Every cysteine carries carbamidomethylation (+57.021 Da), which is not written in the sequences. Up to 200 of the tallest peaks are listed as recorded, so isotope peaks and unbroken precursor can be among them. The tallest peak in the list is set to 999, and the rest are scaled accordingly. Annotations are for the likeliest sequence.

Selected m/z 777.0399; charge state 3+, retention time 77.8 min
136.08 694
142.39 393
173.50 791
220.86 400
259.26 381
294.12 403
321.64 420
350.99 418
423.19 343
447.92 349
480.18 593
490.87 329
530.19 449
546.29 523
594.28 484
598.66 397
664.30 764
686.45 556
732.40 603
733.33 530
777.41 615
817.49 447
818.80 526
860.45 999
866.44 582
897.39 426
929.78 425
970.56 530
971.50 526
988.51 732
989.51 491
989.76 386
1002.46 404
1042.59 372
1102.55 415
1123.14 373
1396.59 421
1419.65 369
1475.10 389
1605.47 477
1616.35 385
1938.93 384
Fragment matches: 732.40 y6, 860.45 y7, 988.51 y8, 294.12 b2, 480.18 b4, 664.30 b6, 971.50 y8-NH3, 733.33 b7-H2O, 897.39 b8-NH3, 136.08 immonium Y, 989.51 y8 isotope
Proposed sequence: (+27.99)-HQADIASYQDAIQQLDSELR (very low)
Observed mass: 2328.098 Da

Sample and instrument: This one is from Mus musculus. Recorded for this sample: strain: CD-1 IGS. The peptides come from proteins digested with trypsin. Mass spectrometer: Orbitrap Fusion.